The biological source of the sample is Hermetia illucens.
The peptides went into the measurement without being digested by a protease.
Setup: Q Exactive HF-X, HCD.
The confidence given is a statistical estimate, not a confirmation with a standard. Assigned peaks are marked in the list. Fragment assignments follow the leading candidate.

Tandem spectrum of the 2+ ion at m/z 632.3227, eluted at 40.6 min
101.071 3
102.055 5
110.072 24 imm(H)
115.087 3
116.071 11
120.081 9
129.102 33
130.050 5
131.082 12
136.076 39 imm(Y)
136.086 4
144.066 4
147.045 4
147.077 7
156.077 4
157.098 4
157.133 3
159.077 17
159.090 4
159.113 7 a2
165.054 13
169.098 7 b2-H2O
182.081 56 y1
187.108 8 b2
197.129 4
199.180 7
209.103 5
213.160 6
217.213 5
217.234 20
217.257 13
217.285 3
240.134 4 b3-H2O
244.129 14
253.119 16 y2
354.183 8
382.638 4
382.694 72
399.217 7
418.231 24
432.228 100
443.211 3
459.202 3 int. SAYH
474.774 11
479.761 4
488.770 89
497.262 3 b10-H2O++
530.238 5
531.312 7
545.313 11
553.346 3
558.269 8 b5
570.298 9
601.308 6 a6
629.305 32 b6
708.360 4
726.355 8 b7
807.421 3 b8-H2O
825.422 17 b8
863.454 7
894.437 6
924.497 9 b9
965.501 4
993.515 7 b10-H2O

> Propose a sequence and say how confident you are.
  VSAYHAPVVSAY (confident, 99%)